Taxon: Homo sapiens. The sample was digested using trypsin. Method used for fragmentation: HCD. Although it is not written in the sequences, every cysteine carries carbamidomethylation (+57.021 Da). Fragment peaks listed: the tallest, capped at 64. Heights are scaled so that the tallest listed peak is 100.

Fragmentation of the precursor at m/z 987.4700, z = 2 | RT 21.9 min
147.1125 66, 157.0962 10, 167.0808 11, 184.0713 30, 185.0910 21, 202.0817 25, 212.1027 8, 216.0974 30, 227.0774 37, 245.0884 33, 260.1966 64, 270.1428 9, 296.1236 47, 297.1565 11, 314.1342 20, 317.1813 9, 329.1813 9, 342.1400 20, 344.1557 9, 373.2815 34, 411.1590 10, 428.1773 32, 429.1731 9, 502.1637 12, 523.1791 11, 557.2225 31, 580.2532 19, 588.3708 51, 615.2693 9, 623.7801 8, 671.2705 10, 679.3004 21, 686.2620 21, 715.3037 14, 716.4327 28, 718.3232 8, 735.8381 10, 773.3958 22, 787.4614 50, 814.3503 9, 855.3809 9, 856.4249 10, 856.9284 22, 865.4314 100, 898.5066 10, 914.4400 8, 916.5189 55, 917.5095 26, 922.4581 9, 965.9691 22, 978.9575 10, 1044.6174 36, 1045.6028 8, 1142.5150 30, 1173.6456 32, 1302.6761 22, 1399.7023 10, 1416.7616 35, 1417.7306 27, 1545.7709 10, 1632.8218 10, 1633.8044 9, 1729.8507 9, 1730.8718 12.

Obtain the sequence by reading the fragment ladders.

From precursor m/z 987.4700 and charge 2+, the neutral mass comes to 1972.925 Da.

The y series is read from the C-terminus and starts from water plus a proton (19.018):
y1 147.1125: +128.0947 = K
y2 260.1966: +113.0841 = L/I
y3 373.2815: +113.0849 = L/I
y5 588.3708: +215.0893 = tentatively N + T, or Q + S, order unknown
y6 716.4327: +128.0619 = Q
y7 787.4614: +71.0287 = A
y8 916.5189: +129.0575 = E
y9 1044.6174: +128.0985 = K
y10 1173.6456: +129.0282 = E
y11 1302.6761: +129.0305 = E
y13 1545.7709: +243.0948 = tentatively D + Q, or E + N, or G + W, order unknown
y14 1632.8218: +87.0509 = S
From the last y ion to the intact peptide (MH+): 341.11 = a stretch of undetermined residues

For the b series, read from the N-terminus and start from a proton (1.007):
b2 245.0884: +244.0811 = tentatively D + E, or M(+15.99) + P, order unknown
b3 342.1400: +97.0516 = P
b4 429.1731: +87.0331 = S

Together the steps give [gap 244.0811]PS[gap 243.0948]EEKEAQ[gap 215.0893]LLK, with each open stretch written as its mass. Leu and Ile weigh the same, so both are written L.

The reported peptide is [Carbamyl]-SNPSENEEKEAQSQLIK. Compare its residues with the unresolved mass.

[Carbamyl]-SN weighs 244.081, for the gap of 244.0811.
EN weighs 243.086, for the gap of 243.0948.
SQ weighs 215.091, for the gap of 215.0893.
The peptide's calculated mass is 1972.934 Da.

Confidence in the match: almost certain, 99%
Explained peaks: 147.1125 = y1 +K, 260.1966 = y2 +I, 373.2815 = y3 +L, 588.3708 = y5 +SQ, 716.4327 = y6 +Q, 787.4614 = y7 +A, 916.5189 = y8 +E, 1044.6174 = y9 +K, 1173.6456 = y10 +E, 1302.6761 = y11 +E, 1545.7709 = y13 +EN, 773.3958 = y13^2, 1632.8218 = y14 +S, 1729.8507 = y15 +P, 865.4314 = y15^2, 922.4581 = y16^2 +N, 245.0884 = b2 +[Carbamyl]-SN, 342.1400 = b3 +P, 429.1731 = b4 +S, 898.5066 = y8-H2O, 1399.7023 = y12-NH3, 856.4249 = y15-H2O^2, 856.9284 = y15-NH3^2, 227.0774 = b2-H2O, 411.1590 = b4-H2O, 978.9575 = p-NH3^2, 157.0962 = internal PS-CO, 167.0808 = internal PS-H2O, 185.0910 = internal PS, 212.1027 = internal NP, 216.0974 = internal QS, 296.1236 = internal PSE-H2O, 314.1342 = internal PSE, 329.1813 = internal KEA, 344.1557 = internal QSQ, 428.1773 = internal NPSE, 557.2225 = internal PSENE, 686.2620 = internal PSENEE